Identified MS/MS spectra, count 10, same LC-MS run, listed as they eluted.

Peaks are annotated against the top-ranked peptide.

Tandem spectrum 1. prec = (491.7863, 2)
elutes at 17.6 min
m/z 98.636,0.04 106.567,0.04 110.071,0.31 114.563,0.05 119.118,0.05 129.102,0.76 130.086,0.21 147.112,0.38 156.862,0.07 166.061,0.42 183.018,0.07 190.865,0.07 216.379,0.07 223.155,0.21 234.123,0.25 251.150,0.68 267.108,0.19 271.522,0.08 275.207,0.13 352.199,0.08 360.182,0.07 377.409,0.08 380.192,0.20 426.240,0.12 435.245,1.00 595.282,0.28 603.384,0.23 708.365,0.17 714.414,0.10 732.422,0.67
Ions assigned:
110.071 imm H
129.102 y1-H2O
130.086 y1-NH3
147.112 y1
223.155 a2
251.150 b2
267.108 internal HE
275.207 y2
352.199 a3
380.192 b3
426.240 y7-H2O++
435.245 y7++
595.282 b5
603.384 y5
708.365 b6
714.414 y6-H2O
732.422 y6
Proposed peptide: IHETNLKK - very strong

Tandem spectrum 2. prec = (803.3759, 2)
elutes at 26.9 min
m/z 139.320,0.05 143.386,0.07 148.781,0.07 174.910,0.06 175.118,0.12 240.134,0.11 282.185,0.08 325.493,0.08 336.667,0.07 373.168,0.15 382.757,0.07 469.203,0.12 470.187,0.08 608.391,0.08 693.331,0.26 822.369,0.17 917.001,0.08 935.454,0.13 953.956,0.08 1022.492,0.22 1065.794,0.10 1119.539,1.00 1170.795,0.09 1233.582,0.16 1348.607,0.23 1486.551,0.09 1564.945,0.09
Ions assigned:
175.118 y1
240.134 b2-H2O
373.168 b3
469.203 b4-H2O
470.187 b4-NH3
693.331 y5
822.369 y6
935.454 y7
1022.492 y8
1119.539 y9
1233.582 y10
1348.607 y11
Proposed peptide: EKDNPSLENQFER - very strong

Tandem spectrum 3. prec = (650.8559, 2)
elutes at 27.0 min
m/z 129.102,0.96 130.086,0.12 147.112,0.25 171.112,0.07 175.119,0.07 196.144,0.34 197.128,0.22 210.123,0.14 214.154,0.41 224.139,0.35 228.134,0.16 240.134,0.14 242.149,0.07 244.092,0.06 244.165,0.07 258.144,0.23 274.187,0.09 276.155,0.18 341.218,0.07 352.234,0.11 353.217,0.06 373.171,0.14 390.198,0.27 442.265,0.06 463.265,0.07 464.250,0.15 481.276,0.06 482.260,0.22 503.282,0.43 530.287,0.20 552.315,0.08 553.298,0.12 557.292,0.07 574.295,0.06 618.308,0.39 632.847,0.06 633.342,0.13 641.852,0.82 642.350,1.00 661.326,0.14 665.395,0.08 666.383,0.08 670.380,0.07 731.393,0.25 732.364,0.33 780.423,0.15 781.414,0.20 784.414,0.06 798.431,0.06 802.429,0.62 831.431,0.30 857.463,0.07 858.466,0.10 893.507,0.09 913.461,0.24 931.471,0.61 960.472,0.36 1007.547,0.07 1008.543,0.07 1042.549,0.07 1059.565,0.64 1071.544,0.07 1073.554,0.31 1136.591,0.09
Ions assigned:
129.102 y1-H2O
130.086 y1-NH3
147.112 y1
214.154 a2
224.139 b2-H2O
228.134 internal LN
242.149 b2
244.092 internal NE
258.144 y2-H2O
276.155 y2
352.234 b3-H2O
353.217 b3-NH3
373.171 y3-NH3
390.198 y3
442.265 internal LKEA
481.276 b4-H2O
482.260 b4-NH3
503.282 y4
530.287 y9++
552.315 b5-H2O
553.298 b5-NH3
618.308 y5
641.852 p-H2O++
642.350 p-NH3++
665.395 b6-H2O
666.383 b6-NH3
731.393 y6
780.423 b7-H2O
781.414 b7-NH3
784.414 y7-H2O
798.431 b7
802.429 y7
893.507 b8-H2O
913.461 y8-H2O
931.471 y8
1007.547 b9-H2O
1008.543 b9-NH3
1042.549 y9-NH3
1059.565 y9
1136.591 b10-H2O
Proposed peptide: QLKEAIDLNEK - very strong

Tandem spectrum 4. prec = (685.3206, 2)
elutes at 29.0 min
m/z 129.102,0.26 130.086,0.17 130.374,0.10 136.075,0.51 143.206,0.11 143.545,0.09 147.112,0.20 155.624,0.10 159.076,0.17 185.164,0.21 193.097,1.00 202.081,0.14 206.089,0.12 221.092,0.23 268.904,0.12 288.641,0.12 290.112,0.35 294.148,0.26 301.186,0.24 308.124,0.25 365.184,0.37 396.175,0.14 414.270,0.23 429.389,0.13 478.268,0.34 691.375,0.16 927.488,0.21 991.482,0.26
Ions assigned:
129.102 y1-H2O
130.086 y1-NH3
136.075 imm Y
147.112 y1
159.076 internal SA
193.097 a2
221.092 b2
290.112 b3-H2O
294.148 y2
301.186 y3-CH4SO
308.124 b3
365.184 y3
414.270 y4-CH4SO
478.268 y4
691.375 y6
927.488 y9-CH4SO
991.482 y9
Proposed peptide: GYSADNANVLAM(+15.99)K - very strong

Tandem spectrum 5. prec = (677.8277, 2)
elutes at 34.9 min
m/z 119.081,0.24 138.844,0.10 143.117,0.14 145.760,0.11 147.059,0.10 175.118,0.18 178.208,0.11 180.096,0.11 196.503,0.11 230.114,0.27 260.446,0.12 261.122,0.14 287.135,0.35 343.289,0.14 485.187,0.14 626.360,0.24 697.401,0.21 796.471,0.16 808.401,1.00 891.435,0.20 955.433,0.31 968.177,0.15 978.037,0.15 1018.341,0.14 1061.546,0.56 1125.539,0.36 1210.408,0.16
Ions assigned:
175.118 y1
230.114 b2
261.122 internal PY
287.135 b3
808.401 y6
891.435 y7-CH4SO
955.433 y7
1061.546 y9-CH4SO
1125.539 y9
Proposed peptide: TQGLM(+15.99)PYMIER - very strong

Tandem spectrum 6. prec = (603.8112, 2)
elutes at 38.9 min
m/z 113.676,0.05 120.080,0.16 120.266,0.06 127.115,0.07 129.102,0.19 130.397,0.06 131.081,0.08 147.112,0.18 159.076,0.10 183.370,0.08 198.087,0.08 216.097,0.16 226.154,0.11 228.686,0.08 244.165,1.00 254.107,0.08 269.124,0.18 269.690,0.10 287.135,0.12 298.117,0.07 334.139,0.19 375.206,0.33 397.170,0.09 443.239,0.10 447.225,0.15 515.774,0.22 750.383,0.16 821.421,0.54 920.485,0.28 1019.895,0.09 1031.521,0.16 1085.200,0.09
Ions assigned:
120.080 imm F
129.102 y1-H2O
131.081 a2
147.112 y1
159.076 b2
198.087 internal SQ-H2O
216.097 internal SQ
226.154 y2-H2O
244.165 y2
269.124 b3-H2O
287.135 b3
334.139 internal ADF
375.206 y3
447.225 internal ADFI
515.774 y9-H2O++
750.383 y6
821.421 y7
920.485 y8
1031.521 y9-NH3
Proposed peptide: ASQVADFIMPK - very strong

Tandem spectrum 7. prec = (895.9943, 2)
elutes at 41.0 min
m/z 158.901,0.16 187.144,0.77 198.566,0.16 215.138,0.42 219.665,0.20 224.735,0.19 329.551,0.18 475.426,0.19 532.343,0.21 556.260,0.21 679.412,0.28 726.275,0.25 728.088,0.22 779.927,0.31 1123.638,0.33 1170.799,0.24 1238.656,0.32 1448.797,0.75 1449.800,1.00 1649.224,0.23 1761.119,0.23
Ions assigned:
187.144 a2
215.138 b2
532.343 y5
556.260 internal PLDTE
679.412 y6
779.927 y14-H2O++
1123.638 y10
1238.656 y11
1448.797 y13
1449.800 y13 isotope
Proposed peptide: TLQPLDTETIFASVKK - strong

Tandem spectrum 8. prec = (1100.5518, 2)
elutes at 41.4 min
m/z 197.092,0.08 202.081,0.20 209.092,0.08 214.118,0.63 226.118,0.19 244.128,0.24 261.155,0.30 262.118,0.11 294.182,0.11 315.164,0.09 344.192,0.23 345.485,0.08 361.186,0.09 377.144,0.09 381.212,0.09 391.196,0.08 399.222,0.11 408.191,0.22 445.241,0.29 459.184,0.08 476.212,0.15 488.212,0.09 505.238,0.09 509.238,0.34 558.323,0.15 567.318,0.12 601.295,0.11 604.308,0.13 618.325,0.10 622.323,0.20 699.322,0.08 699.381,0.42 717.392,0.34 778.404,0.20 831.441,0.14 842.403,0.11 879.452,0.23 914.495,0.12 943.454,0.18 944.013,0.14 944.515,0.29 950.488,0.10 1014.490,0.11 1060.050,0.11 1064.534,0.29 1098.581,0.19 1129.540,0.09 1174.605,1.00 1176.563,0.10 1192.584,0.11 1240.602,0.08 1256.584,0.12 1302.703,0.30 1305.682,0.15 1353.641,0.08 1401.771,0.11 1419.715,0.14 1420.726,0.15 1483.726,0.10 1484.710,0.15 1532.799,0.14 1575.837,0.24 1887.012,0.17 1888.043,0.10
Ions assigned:
197.092 b2-NH3
214.118 b2
244.128 y2-NH3
261.155 y2
344.192 y3-CH4SO
361.186 b3
377.144 internal NFD
391.196 internal FDK
408.191 y3
445.241 y4-CH4SO
459.184 b4-NH3
476.212 b4
505.238 internal NFDK
509.238 y4
558.323 y5-CH4SO
604.308 b5
622.323 y5
699.381 b6-H2O
717.392 b6
778.404 y7-CH4SO
831.441 b7
842.403 y7
879.452 y8-CH4SO
943.454 y8
944.515 b8
950.488 y9-CH4SO
1014.490 y9
1064.534 y10-CH4SO
1256.584 y11
1305.682 y12-CH4SO
1419.715 y13-CH4SO
1420.726 y13-CH4SO isotope
1483.726 y13
1532.799 y14-CH4SO
Proposed peptide: VNFDKLNLQNATGYLTM(+15.99)NK - very strong
Another precursor seems to contribute: SNIPTISSVKPYTPLELEGR, 2+, precursor 1101.09. Ions: b2 202.081, b3 315.164, y8 914.495, y10 1174.605, y11 1302.703, y12 1401.771, y14 1575.837, y17 1887.012

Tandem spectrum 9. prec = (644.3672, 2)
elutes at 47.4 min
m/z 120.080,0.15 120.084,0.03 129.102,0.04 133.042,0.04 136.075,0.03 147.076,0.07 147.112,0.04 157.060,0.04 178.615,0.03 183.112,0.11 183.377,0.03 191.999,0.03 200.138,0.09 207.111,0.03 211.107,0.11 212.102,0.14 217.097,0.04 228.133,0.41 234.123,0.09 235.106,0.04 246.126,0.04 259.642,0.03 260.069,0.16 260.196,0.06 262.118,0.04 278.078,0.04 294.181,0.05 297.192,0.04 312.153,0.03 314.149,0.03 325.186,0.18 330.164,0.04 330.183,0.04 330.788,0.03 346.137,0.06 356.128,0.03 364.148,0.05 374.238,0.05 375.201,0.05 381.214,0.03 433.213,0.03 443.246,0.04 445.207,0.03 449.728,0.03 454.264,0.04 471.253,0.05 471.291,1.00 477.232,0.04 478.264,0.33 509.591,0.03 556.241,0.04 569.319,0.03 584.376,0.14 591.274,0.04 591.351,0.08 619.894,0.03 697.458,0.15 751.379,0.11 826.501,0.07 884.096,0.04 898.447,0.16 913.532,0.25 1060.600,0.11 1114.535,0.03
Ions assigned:
120.080 imm F
129.102 y1-H2O
147.112 y1
200.138 a2
207.111 internal FS-CO
211.107 b2-NH3
212.102 internal PN
217.097 internal FS-H2O
228.133 b2
234.123 internal NF-CO
235.106 internal FS
260.196 y2
262.118 internal NF
312.153 internal SEI-H2O
325.186 internal IPN
330.164 internal SEI
346.137 internal FSE-H2O
364.148 internal FSE
374.238 y3
375.201 b3
443.246 internal SEII
445.207 b4-NH3
454.264 y4-NH3
471.291 y4
477.232 internal FSEI
584.376 y5
591.274 b5
697.458 y6
826.501 y7
913.532 y8
1060.600 y9
Proposed peptide: INFSEIIPNIK - very strong

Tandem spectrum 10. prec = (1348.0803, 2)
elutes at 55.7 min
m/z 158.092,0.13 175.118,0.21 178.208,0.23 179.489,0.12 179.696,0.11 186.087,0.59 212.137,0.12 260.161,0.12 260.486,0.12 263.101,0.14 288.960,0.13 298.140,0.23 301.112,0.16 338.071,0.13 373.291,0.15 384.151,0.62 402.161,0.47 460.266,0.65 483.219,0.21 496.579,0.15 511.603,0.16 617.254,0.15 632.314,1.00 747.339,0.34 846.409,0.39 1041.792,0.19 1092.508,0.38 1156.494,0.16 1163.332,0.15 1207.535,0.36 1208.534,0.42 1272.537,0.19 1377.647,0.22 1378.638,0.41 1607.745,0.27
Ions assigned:
158.092 a2
175.118 y1
186.087 b2
263.101 internal FD
301.112 b3
384.151 b4-H2O
402.161 b4
460.266 y3
483.219 b5-H2O
632.314 y5
747.339 y6
846.409 y7
1092.508 y9-CH4SO
1156.494 y9
1207.535 y10-CH4SO
1208.534 y10-CH4SO isotope
1377.647 y12-CH4SO
Proposed peptide: NADTVFDFDTQGIDM(+15.99)YVDGDWVR - strong

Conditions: Origin (species): Flavobacterium johnsoniae UW101. Experimental condition: strain: UW101; extract: SDS-PAGE gel bands, trypsin digest. The peptides come from proteins digested with trypsin. Acquired on Orbitrap Fusion Lumos.